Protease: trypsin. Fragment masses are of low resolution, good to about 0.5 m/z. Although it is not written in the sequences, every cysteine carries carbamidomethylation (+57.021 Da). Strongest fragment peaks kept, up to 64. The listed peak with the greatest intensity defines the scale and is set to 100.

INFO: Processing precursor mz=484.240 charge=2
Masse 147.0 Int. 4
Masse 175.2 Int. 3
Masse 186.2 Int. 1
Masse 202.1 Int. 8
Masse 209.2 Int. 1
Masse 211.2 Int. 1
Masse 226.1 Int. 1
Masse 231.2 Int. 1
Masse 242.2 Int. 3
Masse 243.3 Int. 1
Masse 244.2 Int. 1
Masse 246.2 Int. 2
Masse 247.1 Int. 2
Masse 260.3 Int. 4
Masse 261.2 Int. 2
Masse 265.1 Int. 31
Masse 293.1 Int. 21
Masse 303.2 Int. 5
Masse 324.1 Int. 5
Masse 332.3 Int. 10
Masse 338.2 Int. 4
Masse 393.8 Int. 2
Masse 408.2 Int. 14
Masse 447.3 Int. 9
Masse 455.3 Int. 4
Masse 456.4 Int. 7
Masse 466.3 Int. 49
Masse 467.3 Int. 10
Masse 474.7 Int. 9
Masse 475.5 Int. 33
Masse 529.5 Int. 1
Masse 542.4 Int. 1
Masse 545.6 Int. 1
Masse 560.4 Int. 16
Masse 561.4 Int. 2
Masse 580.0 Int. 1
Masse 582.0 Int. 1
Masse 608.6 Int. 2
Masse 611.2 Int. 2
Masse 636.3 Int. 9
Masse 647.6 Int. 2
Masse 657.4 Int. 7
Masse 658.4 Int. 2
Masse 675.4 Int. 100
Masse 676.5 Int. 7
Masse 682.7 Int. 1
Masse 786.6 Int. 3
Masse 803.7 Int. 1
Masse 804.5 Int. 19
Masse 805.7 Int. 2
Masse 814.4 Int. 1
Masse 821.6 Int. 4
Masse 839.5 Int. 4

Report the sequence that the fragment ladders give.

From precursor m/z 484.240 and charge 2+, the neutral mass comes to 966.465 Da.

y ladder from the C-terminus, baseline water + proton = 19.018:
y(n) 332.3: +313.3 = residues not identified by this step
y(n) 447.3: +115.0 = D
y(n) 560.4: +113.1 = L/I
y(n) 675.4: +115.0 = D
y(n) 804.5: +129.1 = E
Step from the final y ion to the whole peptide (MH+): 163.0 = Y

Here is the b series, read from the N-terminus and starting from a proton (1.007):
b2 293.1: +292.1 = a gap consistent with E + Y
b3 408.2: +115.1 = D
b5 636.3: +228.1 = a gap consistent with D + L/I, or E + V, or M + P, or N + N
b7 821.6: +185.3 = a gap consistent with A + N, or G + K/Q
From the last b ion to the whole peptide (MH+, less water): 127.9 = K/Q

Sequence with mass gaps: YEDLD{185.3}(K/Q). L is written for L/I.

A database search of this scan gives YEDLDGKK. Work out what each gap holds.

The gap of 185.3 is GK, calculated 185.116.
Peptide mass: 966.466 Da (calculated).

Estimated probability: 0.99
Annotated peaks: y6 = 675.4; precursor-H2O 2+ = 475.5; a2 = 265.1; b2 = 293.1; y7 = 804.5; y5 = 560.4; b3 = 408.2; y3 = 332.3; y4 = 447.3; b5 = 636.3; y6-H2O = 657.4; y6 13C = 676.5; y6 2+ = 338.2; b7 = 821.6; y7-H2O = 786.6; y7-H2O 2+ = 393.8; y5 13C = 561.4; y7 13C = 805.7